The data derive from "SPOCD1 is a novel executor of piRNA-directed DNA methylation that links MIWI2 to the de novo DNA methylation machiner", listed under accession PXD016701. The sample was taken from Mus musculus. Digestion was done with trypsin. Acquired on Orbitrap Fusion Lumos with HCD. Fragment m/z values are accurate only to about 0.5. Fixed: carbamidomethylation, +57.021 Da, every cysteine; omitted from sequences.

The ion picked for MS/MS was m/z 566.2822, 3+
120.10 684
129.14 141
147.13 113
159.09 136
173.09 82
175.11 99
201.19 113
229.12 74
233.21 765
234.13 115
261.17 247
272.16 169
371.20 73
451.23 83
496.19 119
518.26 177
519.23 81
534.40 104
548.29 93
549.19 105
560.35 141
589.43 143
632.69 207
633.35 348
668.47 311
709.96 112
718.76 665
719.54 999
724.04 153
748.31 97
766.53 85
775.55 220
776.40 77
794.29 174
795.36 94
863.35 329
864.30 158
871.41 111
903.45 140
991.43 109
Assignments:
* 120.10 = immonium F
* 159.09 = immonium W
* 175.11 = y1
* 233.21 = a2
* 261.17 = b2
* 272.16 = y2
* 371.20 = y3
* 496.19 = y8(2+)
* 518.26 = y4
* 519.23 = y4+i
* 560.35 = prec-H2O(3+)
* 589.43 = y9(2+)
* 632.69 = y10(2+)
* 633.35 = y5
* 668.47 = y11(2+)
* 709.96 = y12-H2O(2+)
* 718.76 = y12(2+)
* 748.31 = y6
* 766.53 = y13-H2O(2+)
* 775.55 = y13(2+)
* 863.35 = y7
* 864.30 = y7+i
* 991.43 = y8
Candidate sequences:
1) FLTASWKDDDFVPR (prob. 99%)
Modifications: none | Calculated monoisotopic mass: 1695.8257 Da | Intensity explained: 66% | Species: Mus musculus | Precursor neutral mass: 1695.825 Da | Residues the ladder does not order: none